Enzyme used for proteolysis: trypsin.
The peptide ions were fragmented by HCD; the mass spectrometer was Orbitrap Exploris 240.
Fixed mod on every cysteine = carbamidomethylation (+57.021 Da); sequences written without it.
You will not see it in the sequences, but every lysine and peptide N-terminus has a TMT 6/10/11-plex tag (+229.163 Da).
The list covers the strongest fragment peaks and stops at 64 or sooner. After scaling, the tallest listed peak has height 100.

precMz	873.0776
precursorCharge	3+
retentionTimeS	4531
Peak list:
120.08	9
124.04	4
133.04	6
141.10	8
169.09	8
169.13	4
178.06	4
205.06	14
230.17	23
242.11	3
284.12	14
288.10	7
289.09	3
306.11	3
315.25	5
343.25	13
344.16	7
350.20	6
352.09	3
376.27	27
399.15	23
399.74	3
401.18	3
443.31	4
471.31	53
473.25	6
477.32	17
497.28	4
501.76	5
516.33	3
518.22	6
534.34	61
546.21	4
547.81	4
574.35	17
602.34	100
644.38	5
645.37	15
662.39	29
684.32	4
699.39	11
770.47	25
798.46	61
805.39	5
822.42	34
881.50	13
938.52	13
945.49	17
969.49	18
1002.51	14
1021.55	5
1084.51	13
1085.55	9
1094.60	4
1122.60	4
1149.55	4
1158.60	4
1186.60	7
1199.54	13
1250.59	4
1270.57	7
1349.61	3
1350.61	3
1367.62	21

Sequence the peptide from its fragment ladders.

The 3+ precursor at m/z 873.0776 corresponds to a neutral mass of 2616.211 Da.

y series, C-terminal residue first, counted from water plus a proton (19.018):
y1 376.27: +357.25 = K(+229.16)
y2 477.32: +101.05 = T
y3 534.34: +57.02 = G
y4 662.39: +128.05 = Q
y5 822.42: +160.03 = C(+57.02)
y6 969.49: +147.07 = F
y7 1084.51: +115.02 = D
y8 1199.54: +115.03 = D
y9 1270.57: +71.03 = A
y10 1367.62: +97.05 = P
Taking the last y ion from MH+ leaves 1249.60 = a gap, not read here

b series (read from the N-terminus; start 1.007, a proton):
b1 343.25: +342.24 = L/I with the terminal +229.16
b2 471.31: +128.06 = Q
b3 602.34: +131.03 = M
b4 699.39: +97.05 = P
b5 798.46: +99.07 = V
b6 945.49: +147.03 = M(+15.99)
b7 1002.51: +57.02 = G
b8 1149.55: +147.04 = M(+15.99)
b9 1250.59: +101.04 = T

With a calculated mass of 2616.246 Da, LQMPVM(ox)GM(ox)TPADDFCQGTK is the matched peptide. Note that the steps do not separate L from I.

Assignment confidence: 99%
Assigned peaks: 376.27 = y1, 477.32 = y2, 534.34 = y3, 662.39 = y4, 822.42 = y5, 969.49 = y6, 1084.51 = y7, 1199.54 = y8, 1270.57 = y9, 1367.62 = y10, 684.32 = y10++, 343.25 = b1, 471.31 = b2, 602.34 = b3, 699.39 = b4, 798.46 = b5, 945.49 = b6, 1002.51 = b7, 1149.55 = b8, 1250.59 = b9, 516.33 = y3-H2O, 644.38 = y4-H2O, 645.37 = y4-NH3, 805.39 = y5-NH3, 1349.61 = y10-H2O, 1350.61 = y10-NH3, 881.50 = b6-CH4SO, 938.52 = b7-CH4SO, 1085.55 = b8-CH4SO, 1186.60 = b9-CH4SO, 315.25 = a1, 443.31 = a2, 574.35 = a3, 770.47 = a5, 141.10 = internal PA-CO, 169.09 = internal PA, 205.06 = internal M(ox)G, 284.12 = internal PAD, 288.10 = internal GM(ox)T-H2O, 289.09 = internal CQ, 306.11 = internal GM(ox)T, 344.16 = internal PVM(ox), 352.09 = internal M(ox)GM(ox), 399.15 = internal PADD, 401.18 = internal PVM(ox)G, 546.21 = internal PADDF, 120.08 = imm(F), 133.04 = imm(C(cam)), 230.17 = tag ion